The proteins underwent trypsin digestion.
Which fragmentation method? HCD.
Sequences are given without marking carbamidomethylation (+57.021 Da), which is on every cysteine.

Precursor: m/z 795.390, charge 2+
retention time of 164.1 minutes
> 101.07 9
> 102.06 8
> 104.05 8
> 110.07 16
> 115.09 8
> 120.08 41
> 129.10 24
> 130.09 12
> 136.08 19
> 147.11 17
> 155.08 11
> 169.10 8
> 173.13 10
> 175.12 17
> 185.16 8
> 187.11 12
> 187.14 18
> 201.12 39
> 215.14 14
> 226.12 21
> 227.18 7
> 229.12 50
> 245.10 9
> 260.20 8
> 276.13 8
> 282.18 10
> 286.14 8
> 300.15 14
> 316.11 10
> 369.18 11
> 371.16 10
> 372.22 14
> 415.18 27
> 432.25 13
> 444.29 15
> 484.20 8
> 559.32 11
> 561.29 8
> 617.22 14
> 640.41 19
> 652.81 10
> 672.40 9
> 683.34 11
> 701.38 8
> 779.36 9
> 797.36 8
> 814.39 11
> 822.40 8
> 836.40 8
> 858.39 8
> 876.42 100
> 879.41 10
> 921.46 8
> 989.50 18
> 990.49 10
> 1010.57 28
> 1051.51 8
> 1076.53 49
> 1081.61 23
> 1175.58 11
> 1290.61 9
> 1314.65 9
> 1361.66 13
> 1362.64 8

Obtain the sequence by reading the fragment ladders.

With m/z 795.390 and charge 2+, the precursor has a neutral mass of 1588.765 Da.

The y ladder begins at 19.018 (water plus a proton) and is read from the C-terminus:
y1 147.11: +128.09 = K
y2 260.20: +113.09 = L/I
y4 432.25: +172.05 = a gap that could be D + G
y5 561.29: +129.04 = a mass that would fit E
y7 779.36: +218.07 = a gap that could be A + M(+15.99), or M + S
y8 876.42: +97.06 = P
y9 989.50: +113.08 = L/I
y10 1076.53: +87.03 = S
y12 1290.61: +214.08 = a gap that could be D + V
y13 1361.66: +71.05 = A
Last y -> MH+ (whole peptide): 228.11 = a gap that could be D + L/I, or E + V, or M + P

Beginning at a proton (1.007), read the b ions from the N-terminus:
b2 229.12: +228.11 = a gap that could be D + L/I, or E + V, or M + P
b3 300.15: +71.03 = A
b4 415.18: +115.03 = D

b 415.18 plus y 1076.53 differs from the neutral mass plus two protons by 99.07 = V

That gives [gap 228.11]ADVSLP[gap 218.07][gap 129.04][gap 172.05]LK; these steps do not settle the rest. L is written for L/I.

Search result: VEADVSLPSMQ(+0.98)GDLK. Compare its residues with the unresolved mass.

228.11 Da is VE, whose residues add up to 228.111.
218.07 Da is SM, whose residues add up to 218.073.
129.04 Da is Q(+0.98), whose residues add up to 129.043.
172.05 Da is GD, whose residues add up to 172.048.
The peptide's calculated mass is 1588.765 Da.

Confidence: very high, 99%
Labelled peaks:
147.11	y1
260.20	y2
432.25	y4
561.29	y5
779.36	y7
876.42	y8
989.50	y9
1076.53	y10
1290.61	y12
1361.66	y13
229.12	b2
300.15	b3
415.18	b4
129.10	y1-H2O
130.09	y1-NH3
858.39	y8-H2O
201.12	a2
169.10	internal VS-H2O
187.11	internal VS
286.14	internal ADV
316.11	internal EAD
617.22	internal PSMQ(+0.98)GD
102.06	Imm-E
104.05	Imm-M